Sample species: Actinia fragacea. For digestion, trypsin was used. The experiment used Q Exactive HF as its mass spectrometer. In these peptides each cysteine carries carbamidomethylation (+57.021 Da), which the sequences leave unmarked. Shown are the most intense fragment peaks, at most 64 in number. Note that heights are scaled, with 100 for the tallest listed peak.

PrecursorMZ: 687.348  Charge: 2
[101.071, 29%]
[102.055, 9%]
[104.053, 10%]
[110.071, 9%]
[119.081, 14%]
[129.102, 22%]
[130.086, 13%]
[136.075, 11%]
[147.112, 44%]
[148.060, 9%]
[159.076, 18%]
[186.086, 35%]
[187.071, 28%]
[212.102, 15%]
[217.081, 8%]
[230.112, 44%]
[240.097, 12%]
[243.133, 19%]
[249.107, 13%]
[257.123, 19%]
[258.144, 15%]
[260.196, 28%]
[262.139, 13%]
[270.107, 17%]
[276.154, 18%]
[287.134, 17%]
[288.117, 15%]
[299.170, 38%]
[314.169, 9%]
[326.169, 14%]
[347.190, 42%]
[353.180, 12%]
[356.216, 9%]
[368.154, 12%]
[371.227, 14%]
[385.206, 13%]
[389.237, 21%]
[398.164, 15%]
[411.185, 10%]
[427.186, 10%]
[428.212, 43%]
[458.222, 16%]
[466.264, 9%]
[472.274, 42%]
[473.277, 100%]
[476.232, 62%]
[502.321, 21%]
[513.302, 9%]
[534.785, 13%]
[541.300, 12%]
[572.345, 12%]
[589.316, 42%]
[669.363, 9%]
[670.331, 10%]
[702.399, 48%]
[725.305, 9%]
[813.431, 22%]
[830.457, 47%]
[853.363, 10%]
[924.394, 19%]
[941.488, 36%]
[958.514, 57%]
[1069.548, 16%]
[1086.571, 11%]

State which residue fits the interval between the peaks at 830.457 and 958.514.
That is a gap of 128.057, so it matches glutamine (Q) (residue mass 128.059).

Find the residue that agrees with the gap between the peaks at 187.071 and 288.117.
A difference of 101.046 is observed; it matches threonine (T), residue mass 101.048.

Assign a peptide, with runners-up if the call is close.
ADTQQQLIEAEK
Certainty: almost certain, 99%

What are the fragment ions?
476.23 y4, 958.51 y8, 702.40 y6, 830.46 y7, 147.11 y1, 230.11 int. TQ, 347.19 y3, 589.32 y5, 941.49 y8-NH3, 101.07 Q immonium, 187.07 b2, 129.10 y1-H2O, 813.43 y7-NH3, 257.12 int. QQ, 243.13 int. IE, 276.15 y2, 159.08 a2, 270.11 b3-H2O, 458.22 y4-H2O, 1069.55 y9-NH3, 398.16 b4-H2O, 258.14 y2-H2O, 212.10 int. TQ-H2O, 288.12 b3, 534.79 y9-H2O^2, 130.09 y1-NH3, 1086.57 y9, 102.06 E immonium, 314.17 int. IEA, 356.22 int. LIE, 217.08 int. DT